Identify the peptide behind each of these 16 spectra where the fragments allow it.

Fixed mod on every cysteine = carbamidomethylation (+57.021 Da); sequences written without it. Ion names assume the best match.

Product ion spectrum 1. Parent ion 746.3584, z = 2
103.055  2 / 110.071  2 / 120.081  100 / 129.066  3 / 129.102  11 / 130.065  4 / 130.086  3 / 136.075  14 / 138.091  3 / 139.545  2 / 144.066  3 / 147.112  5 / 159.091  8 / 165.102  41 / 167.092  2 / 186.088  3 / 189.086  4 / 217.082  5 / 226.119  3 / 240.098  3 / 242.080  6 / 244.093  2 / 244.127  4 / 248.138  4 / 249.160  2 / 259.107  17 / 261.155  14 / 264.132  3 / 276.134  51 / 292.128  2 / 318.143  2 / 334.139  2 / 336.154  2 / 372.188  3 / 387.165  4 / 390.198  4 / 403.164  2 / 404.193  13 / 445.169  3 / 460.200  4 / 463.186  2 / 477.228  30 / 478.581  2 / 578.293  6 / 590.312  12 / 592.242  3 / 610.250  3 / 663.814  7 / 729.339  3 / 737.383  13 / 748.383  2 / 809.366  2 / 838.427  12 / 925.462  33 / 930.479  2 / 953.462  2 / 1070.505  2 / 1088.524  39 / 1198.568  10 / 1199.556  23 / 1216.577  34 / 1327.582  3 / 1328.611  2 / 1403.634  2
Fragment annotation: 147.112 is y1 +K | 261.155 is y2 +N | 390.198 is y3 +E | 477.228 is y4 +S | 590.312 is y5 +L | 737.383 is y6 +F | 838.427 is y7 +T | 925.462 is y8 +S | 1088.524 is y9 +Y | 1216.577 is y10 +Q | 276.134 is b2 +FQ | 404.193 is b3 +Q | 129.102 is y1-H2O | 130.086 is y1-NH3 | 244.127 is y2-NH3 | 372.188 is y3-H2O | 460.200 is y4-NH3 | 1070.505 is y9-H2O | 1198.568 is y10-H2O | 1199.556 is y10-NH3 | 663.814 is y11-H2O++ | 259.107 is b2-NH3 | 387.165 is b3-NH3 | 1327.582 is b11-H2O | 248.138 is a2 | 189.086 is int(ST) | 217.082 is int(SE) | 244.093 is int(EN) | 264.132 is int(QY-CO) | 292.128 is int(QY) | 318.143 is int(STF-H2O) | 336.154 is int(STF) | 120.081 is immonium F | 136.075 is immonium Y
Proposed peptide: FQQYSTFLSENK - 0.99
PTMs: none
Explained intensity: 80%

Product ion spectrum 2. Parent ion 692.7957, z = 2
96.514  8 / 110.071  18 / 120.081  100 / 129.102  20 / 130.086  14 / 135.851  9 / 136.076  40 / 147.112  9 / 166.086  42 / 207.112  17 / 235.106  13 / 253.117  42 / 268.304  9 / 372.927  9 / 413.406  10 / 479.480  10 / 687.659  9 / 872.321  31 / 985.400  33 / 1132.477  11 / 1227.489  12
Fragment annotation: 166.086 is y1 +F | 253.117 is y2 +S | 872.321 is b8 | 985.400 is b9 +I | 1132.477 is b10 +F | 235.106 is y2-H2O | 110.071 is immonium H | 120.081 is immonium F
Proposed peptide: TDM(+15.99)NHAGEIFSF - 0.85
PTMs: oxidation on M3
Explained intensity: 62%

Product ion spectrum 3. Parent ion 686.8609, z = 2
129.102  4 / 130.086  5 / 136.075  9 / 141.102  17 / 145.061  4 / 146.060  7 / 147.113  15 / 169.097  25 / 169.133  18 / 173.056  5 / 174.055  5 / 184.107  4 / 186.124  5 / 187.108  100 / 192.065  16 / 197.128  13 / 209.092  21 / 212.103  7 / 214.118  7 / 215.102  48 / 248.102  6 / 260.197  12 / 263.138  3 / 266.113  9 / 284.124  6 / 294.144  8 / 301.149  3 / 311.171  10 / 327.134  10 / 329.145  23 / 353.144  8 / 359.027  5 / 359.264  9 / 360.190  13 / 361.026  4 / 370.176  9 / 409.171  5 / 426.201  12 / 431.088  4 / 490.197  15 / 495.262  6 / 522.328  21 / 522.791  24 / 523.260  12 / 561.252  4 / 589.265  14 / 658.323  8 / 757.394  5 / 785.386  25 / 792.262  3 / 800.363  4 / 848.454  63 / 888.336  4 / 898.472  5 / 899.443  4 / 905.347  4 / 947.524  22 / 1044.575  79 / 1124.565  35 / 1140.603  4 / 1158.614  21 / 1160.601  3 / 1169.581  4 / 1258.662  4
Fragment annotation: 147.113 is y1 +K | 260.197 is y2 +I | 359.264 is y3 +V | 522.328 is y4 +Y | 848.454 is y6 +YY | 947.524 is y7 +V | 1044.575 is y8 +P | 522.791 is y8++ | 1158.614 is y9 +N | 215.102 is b2 +N(+0.98)V | 329.145 is b3 +N | 426.201 is b4 +P | 129.102 is y1-H2O | 130.086 is y1-NH3 | 409.171 is b4-NH3 | 187.108 is a2 | 301.149 is a3 | 169.133 is int(PV-CO) | 184.107 is int(NP-CO) | 186.124 is int(VN-CO) | 197.128 is int(PV) | 212.103 is int(NP) | 214.118 is int(VN) | 263.138 is int(VY) | 311.171 is int(VNP) | 327.134 is int(YY) | 360.190 is int(PVY) | 490.197 is int(YYY) | 589.265 is int(VYYY) | 785.386 is int(PVYYYV) | 136.075 is immonium Y
Proposed peptide: N(+0.98)VNPVYYYVIK - 0.90
PTMs: deamidation on N1
Explained intensity: 70%

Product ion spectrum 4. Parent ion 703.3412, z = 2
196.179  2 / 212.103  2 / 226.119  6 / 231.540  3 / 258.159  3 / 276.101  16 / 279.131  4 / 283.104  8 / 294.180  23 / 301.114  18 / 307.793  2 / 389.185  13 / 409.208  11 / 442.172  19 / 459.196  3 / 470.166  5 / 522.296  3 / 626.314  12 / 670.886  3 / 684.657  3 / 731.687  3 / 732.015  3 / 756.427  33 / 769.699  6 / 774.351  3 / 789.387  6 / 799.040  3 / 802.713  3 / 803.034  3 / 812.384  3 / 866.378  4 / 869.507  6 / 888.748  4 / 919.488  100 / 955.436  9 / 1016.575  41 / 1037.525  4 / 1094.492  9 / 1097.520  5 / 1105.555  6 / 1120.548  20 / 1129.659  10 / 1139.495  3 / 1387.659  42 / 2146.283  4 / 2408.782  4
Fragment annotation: 294.180 is y2 +FK | 409.208 is y3 +D | 522.296 is y4 +I | 919.488 is y8 | 301.114 is b3 +QGD | 283.104 is b3-H2O | 470.166 is b4-NH3 | 866.378 is b8-H2O | 1094.492 is b10-H2O | 626.314 is int(PQTAID)
Proposed peptide: QGDWPQTAIDFK - 0.90
PTMs: none
Explained intensity: 39%

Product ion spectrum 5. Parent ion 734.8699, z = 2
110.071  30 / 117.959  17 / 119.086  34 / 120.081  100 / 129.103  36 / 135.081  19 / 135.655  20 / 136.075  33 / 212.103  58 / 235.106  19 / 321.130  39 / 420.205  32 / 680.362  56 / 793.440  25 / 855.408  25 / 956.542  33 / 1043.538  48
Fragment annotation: 420.205 is y4 | 680.362 is y6 +FL | 793.440 is y7 +L | 1043.538 is y9 +SY | 212.103 is b2 +NP | 129.103 is y1-H2O | 120.081 is immonium F | 136.075 is immonium Y
Proposed peptide: NPDVSYLFLSADK - 0.90
PTMs: none
Explained intensity: 62%

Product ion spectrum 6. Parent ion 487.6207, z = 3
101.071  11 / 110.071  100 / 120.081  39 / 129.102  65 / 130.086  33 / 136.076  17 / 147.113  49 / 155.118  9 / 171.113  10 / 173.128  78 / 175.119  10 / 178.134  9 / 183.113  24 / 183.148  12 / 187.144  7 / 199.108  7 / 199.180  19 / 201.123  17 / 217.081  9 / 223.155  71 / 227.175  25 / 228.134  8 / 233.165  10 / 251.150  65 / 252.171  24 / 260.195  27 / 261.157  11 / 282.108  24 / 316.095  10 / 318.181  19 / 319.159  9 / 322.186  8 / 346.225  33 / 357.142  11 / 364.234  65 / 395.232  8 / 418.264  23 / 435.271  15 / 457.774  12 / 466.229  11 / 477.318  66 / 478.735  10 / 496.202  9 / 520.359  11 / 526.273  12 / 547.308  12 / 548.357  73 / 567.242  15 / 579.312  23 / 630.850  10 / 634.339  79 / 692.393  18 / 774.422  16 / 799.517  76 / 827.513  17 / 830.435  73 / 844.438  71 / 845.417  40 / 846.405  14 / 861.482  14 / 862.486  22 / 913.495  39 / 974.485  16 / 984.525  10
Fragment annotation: 147.113 is y1 +K | 260.195 is y2 +L | 418.264 is y4 +SA | 547.308 is y5 +E | 634.339 is y6 +S | 913.495 is y9 +PT(-18.01)V | 984.525 is y10 +A | 251.150 is b2 +HI | 364.234 is b3 +L | 477.318 is b4 +I | 548.357 is b5 +A | 827.513 is b8 +PT(-18.01)V | 457.774 is b9++ +S | 129.102 is y1-H2O | 130.086 is y1-NH3 | 201.123 is y4-NH3++ | 346.225 is b3-H2O | 223.155 is a2 | 520.359 is a5 | 799.517 is a8 | 155.118 is int(T(-18.01)V-CO) | 183.113 is int(T(-18.01)V) | 199.180 is int(IL-CO) | 217.081 is int(SE) | 227.175 is int(IL) | 110.071 is immonium H
Proposed peptide: HILIAPT(-18.01)VSESALK - 0.85
PTMs: dehydration on T7
Explained intensity: 58%

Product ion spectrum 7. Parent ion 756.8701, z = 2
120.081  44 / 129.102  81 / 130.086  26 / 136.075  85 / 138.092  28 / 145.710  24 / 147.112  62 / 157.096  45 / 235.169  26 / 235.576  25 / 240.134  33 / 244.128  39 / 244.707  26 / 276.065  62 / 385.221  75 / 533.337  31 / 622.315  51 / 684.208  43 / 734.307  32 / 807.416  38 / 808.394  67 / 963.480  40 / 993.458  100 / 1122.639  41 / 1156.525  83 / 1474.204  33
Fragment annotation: 147.112 is y1 +K | 622.315 is y5 | 993.458 is y9 | 1156.525 is y10 +Y | 157.096 is b2 +VG | 244.128 is b3 +S | 130.086 is y1-NH3 | 129.102 is a2 | 136.075 is immonium Y
Proposed peptide: VGSLYANADGTW(+31.99)VK - 0.85
PTMs: dioxidation on W12
Explained intensity: 46%

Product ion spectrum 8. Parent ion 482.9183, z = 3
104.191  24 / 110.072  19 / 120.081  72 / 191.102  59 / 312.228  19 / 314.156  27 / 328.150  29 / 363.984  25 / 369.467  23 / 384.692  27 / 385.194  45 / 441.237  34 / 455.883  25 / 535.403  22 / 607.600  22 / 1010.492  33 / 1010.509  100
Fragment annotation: 191.102 is y2 +TA | 328.150 is b5++ | 384.692 is b6++ +L | 441.237 is b7++ +L | 1010.509 is b8 +E | 110.072 is immonium H | 120.081 is immonium F
Proposed peptide: RDHM(+15.99)VLLEFVTA - 0.85
PTMs: oxidation on M4
Explained intensity: 56%

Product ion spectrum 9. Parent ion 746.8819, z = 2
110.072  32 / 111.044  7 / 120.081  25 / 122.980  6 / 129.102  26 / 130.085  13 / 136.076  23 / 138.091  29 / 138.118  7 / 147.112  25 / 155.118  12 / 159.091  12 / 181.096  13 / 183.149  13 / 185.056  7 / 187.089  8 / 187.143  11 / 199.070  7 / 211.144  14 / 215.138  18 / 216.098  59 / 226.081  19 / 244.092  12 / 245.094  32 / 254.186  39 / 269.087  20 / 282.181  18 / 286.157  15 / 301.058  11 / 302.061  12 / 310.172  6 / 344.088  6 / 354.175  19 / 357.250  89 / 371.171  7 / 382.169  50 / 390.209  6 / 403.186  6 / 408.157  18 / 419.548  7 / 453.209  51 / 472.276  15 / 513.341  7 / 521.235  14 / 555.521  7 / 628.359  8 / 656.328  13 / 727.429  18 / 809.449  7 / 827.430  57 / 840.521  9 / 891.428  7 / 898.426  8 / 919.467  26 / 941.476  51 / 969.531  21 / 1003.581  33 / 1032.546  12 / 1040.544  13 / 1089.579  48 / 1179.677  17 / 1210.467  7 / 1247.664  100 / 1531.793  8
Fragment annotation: 147.112 is y1 +K | 357.250 is y3 +PI | 513.341 is y5 +GV | 628.359 is y6 +D | 727.429 is y7 +V | 840.521 is y8 +I | 1003.581 is y9 +Y | 1247.664 is y11 +PM(+15.99) | 244.092 is b2 +NE | 129.102 is y1-H2O | 130.085 is y1-NH3 | 226.081 is b2-H2O | 216.098 is a2 | 408.157 is int(PM(+15.99)Y) | 136.076 is immonium Y
Proposed peptide: NEPM(+15.99)YIVDGVPIK at M+2 - 0.95
PTMs: oxidation on M4
Explained intensity: 35%

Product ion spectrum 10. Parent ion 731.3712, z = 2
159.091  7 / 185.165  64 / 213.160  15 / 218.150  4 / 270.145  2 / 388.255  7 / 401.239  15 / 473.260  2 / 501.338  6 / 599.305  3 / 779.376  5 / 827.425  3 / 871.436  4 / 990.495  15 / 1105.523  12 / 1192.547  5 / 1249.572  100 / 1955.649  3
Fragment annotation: 218.150 is y2 +AK | 388.255 is y4 +GL | 501.338 is y5 +L | 827.425 is y7 +M(+31.99)Y | 990.495 is y8 +Y | 1105.523 is y9 +D | 1192.547 is y10 +S | 1249.572 is y11 +G | 213.160 is b2 +VI | 185.165 is a2
Proposed peptide: VIGSDYM(+31.99)YLGLAK - 0.85
PTMs: dioxidation on M7
Explained intensity: 85%

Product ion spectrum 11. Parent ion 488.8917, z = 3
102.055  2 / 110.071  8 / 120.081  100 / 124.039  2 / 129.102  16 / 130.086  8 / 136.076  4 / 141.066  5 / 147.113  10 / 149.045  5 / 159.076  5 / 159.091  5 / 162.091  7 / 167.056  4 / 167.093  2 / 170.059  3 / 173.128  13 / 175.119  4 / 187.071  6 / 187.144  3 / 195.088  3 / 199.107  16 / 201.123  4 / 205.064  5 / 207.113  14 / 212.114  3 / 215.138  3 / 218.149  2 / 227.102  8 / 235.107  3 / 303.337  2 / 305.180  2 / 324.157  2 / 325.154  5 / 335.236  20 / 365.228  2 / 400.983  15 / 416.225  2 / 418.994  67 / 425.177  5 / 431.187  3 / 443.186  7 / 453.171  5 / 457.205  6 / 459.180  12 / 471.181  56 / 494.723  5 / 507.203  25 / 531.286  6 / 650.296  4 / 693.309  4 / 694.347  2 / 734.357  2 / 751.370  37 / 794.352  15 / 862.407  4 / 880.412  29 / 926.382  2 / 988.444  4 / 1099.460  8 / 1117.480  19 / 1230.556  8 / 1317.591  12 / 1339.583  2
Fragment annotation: 147.113 is y1 +K | 218.149 is y2 +A | 305.180 is y3 +S | 693.309 is y7 | 794.352 is y8 +T | 988.444 is y10 +GH | 494.723 is y10++ | 1117.480 is y11 +E | 1230.556 is y12 +I | 1317.591 is y13 +S | 235.107 is b2 +FS | 129.102 is y1-H2O | 130.086 is y1-NH3 | 201.123 is y2-NH3 | 457.205 is y9-H2O++ | 1099.460 is y11-H2O | 650.296 is y13-H2O++ | 207.113 is a2 | 425.177 is int(EGHT) | 102.055 is immonium E | 110.071 is immonium H | 120.081 is immonium F
Proposed peptide: FSIEGHTDS(+27.99)TGSAK - 0.45; alternatively FSIEGHTDST(+27.99)GSAK - 0.30; alternatively FSIEGHTDSTGS(+27.99)AK - 0.05

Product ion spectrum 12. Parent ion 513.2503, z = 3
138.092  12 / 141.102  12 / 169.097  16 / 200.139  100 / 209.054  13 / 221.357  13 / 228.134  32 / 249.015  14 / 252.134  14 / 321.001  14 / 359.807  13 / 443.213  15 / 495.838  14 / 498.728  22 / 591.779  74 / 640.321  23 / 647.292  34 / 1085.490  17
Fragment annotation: 252.134 is y4++ | 640.321 is y5 +H | 443.213 is y8++ +GST | 1085.490 is y10 +AE | 591.779 is y11++ +P | 228.134 is b2 +NL | 498.728 is y9-H2O++ | 647.292 is y12-NH3++ | 200.139 is a2 | 141.102 is int(PA-CO) | 169.097 is int(PA)
Proposed peptide: NLQPAEGSTHNQNK - 0.90
PTMs: none
Explained intensity: 79%

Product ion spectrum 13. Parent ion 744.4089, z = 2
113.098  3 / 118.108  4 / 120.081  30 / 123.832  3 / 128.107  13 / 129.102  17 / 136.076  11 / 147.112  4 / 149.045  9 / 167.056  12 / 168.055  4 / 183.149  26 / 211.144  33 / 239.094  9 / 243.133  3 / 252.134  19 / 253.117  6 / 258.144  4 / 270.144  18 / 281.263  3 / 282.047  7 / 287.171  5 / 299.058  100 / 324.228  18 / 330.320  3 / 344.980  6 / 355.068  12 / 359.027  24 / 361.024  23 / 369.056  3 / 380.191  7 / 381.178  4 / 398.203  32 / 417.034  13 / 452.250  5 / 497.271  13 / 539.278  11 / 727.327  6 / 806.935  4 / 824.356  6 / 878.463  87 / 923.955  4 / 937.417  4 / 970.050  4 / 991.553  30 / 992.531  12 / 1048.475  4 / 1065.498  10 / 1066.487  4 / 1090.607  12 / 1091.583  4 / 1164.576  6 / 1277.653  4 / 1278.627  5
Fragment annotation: 147.112 is y1 +K | 539.278 is y5 | 878.463 is y8 +PLE | 991.553 is y9 +L | 1090.607 is y10 +V | 270.144 is b2 +(+42.01)-IN | 398.203 is b3 +Q | 497.271 is b4 +V | 129.102 is y1-H2O | 252.134 is b2-H2O | 253.117 is b2-NH3 | 380.191 is b3-H2O | 381.178 is b3-NH3 | 128.107 is a1 | 324.228 is int(LPL) | 120.081 is immonium F
Proposed peptide: (+42.01)-INQVLPLEGFSTK - 0.70

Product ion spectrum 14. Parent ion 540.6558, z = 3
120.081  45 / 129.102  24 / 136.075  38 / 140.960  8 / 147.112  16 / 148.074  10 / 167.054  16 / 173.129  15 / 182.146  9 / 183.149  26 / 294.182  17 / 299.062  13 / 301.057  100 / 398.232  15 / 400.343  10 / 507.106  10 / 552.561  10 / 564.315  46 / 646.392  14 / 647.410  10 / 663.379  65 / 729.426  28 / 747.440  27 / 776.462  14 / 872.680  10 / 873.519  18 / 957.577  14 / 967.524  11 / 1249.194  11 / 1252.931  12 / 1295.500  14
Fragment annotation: 147.112 is y1 +K | 294.182 is y2 +F | 564.315 is y5 +GVN | 663.379 is y6 +V | 776.462 is y7 +I | 873.519 is y8 +P | 646.392 is b5 | 747.440 is b6 +T | 957.577 is b8 +PI | 129.102 is y1-H2O | 729.426 is b6-H2O | 120.081 is immonium F | 136.075 is immonium Y
Proposed peptide: KLQYITPIVGVNFK - 0.99
PTMs: none
Explained intensity: 54%

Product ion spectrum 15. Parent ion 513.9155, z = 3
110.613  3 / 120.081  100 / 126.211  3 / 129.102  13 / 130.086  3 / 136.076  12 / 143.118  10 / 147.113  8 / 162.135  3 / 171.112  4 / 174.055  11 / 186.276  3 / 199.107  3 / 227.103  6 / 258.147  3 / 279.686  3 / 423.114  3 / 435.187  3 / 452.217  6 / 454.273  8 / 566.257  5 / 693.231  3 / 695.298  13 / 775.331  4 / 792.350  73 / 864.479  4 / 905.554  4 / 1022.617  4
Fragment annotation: 147.113 is y1 +K | 452.217 is y3 +W(+3.99)D | 566.257 is y4 +N | 695.298 is y5 +E | 792.350 is y6 +P | 171.112 is b2 +LG | 258.147 is b3 +S | 129.102 is y1-H2O | 130.086 is y1-NH3 | 435.187 is y3-NH3 | 775.331 is y6-NH3 | 454.273 is b5-H2O | 143.118 is a2 | 199.107 is int(PE-CO) | 227.103 is int(PE) | 120.081 is immonium F
Proposed peptide: LGSITEFPENW(+3.99)DK - 0.90
PTMs: oxidation to kynurenine on W11
Explained intensity: 82%

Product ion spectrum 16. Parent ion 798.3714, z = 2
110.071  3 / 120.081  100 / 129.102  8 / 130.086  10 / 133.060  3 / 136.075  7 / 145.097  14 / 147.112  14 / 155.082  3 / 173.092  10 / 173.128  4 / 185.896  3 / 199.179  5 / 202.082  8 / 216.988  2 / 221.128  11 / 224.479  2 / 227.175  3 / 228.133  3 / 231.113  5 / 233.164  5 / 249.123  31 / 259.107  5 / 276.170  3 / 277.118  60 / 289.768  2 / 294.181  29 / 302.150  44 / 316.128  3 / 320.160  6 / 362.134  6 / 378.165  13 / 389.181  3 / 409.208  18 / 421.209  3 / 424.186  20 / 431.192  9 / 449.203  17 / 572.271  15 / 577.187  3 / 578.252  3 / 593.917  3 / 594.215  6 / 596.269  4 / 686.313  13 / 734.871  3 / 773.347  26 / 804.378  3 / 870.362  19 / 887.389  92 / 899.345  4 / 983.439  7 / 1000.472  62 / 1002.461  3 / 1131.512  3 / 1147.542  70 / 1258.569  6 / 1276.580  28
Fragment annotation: 147.112 is y1 +K | 294.181 is y2 +F | 409.208 is y3 +D | 572.271 is y4 +Y | 686.313 is y5 +N | 773.347 is y6 +S | 887.389 is y7 +N | 1000.472 is y8 +I | 1147.542 is y9 +F | 1276.580 is y10 +E | 173.092 is b2 +AT | 320.160 is b3 +F | 449.203 is b4 +E | 596.269 is b5 +F | 129.102 is y1-H2O | 130.086 is y1-NH3 | 276.170 is y2-H2O | 870.362 is y7-NH3 | 983.439 is y8-NH3 | 1258.569 is y10-H2O | 155.082 is b2-H2O | 302.150 is b3-H2O | 431.192 is b4-H2O | 145.097 is a2 | 421.209 is a4 | 202.082 is int(NS) | 221.128 is int(TF-CO) | 228.133 is int(IN) | 231.113 is int(TF-H2O) | 249.123 is int(TF) | 259.107 is int(FE-H2O) | 277.118 is int(FE) | 378.165 is int(TFE) | 424.186 is int(FEF) | 120.081 is immonium F | 136.075 is immonium Y
Proposed peptide: ATFEFINSNYDFK - 0.99
PTMs: none
Explained intensity: 91%

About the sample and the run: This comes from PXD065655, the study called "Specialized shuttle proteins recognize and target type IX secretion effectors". The sample was sourced from Flavobacterium johnsoniae. The proteins had been digested by trypsin. Instrument used: Q Exactive Plus. Multiply charged fragments may be listed at their singly charged m/z, since the data were charge-deconvoluted.